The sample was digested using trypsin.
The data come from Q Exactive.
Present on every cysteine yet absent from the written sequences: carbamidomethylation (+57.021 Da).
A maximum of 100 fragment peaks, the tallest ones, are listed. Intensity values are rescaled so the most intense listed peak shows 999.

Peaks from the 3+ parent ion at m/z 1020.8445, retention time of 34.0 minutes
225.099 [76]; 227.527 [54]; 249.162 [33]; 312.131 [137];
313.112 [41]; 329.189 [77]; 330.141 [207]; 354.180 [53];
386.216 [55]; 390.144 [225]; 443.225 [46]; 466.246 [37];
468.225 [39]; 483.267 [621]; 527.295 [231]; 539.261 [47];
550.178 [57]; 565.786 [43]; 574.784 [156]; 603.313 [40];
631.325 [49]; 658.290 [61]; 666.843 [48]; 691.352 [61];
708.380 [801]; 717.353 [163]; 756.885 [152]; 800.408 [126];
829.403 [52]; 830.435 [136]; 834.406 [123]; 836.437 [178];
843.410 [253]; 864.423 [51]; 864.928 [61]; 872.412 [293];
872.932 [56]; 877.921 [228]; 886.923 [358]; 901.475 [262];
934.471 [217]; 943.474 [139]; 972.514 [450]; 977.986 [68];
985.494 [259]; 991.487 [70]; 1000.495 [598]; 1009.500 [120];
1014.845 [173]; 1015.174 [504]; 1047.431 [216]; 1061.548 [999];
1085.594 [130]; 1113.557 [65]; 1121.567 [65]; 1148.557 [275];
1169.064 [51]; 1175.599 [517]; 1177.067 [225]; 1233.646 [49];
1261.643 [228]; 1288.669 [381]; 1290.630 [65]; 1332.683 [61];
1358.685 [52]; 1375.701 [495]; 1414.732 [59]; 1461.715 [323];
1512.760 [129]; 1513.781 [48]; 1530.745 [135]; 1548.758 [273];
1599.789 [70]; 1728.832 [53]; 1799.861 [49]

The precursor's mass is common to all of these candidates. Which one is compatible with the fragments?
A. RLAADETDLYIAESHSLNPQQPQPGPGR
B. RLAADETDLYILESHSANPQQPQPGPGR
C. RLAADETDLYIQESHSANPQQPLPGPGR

Answer: A
Matches among the b and y ions: 32 for A, 19 for B and 11 for C.

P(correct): 99%
Fragment matches:
m/z 225.099: int SH
m/z 312.131: int SHS
m/z 329.189: y3
m/z 354.180: int PQQ
m/z 386.216: y4
m/z 466.246: y5-17
m/z 483.267: y5
m/z 527.295: b5
m/z 565.786: b10-18(2+)
m/z 574.784: b10(2+)
m/z 631.325: b11(2+)
m/z 666.843: b12(2+)
m/z 691.352: y7-17
m/z 708.380: y7
m/z 756.885: y14(2+)
m/z 800.408: y15(2+)
m/z 834.406: b15-18(2+)
m/z 836.437: y8
m/z 843.410: b15(2+)
m/z 864.928: y16(2+)
m/z 872.412: b8
m/z 877.921: b16-18(2+)
m/z 886.923: b16(2+)
m/z 934.471: b17-18(2+)
m/z 943.474: b17(2+)
m/z 985.494: b9
m/z 991.487: b18-18(2+)
m/z 1000.495: b18(2+)
m/z 1014.845: p-18(3+)
m/z 1015.174: p-17(3+)
m/z 1061.548: y10
m/z 1148.557: b10
m/z 1175.599: y11
m/z 1177.067: b21(2+)
m/z 1233.646: a11
m/z 1261.643: b11
m/z 1288.669: y12
m/z 1332.683: b12
m/z 1358.685: y13-17
m/z 1375.701: y13
m/z 1461.715: b13
m/z 1512.760: y14
m/z 1530.745: b14-18
m/z 1548.758: b14
m/z 1599.789: y15
m/z 1728.832: y16
m/z 1799.861: y17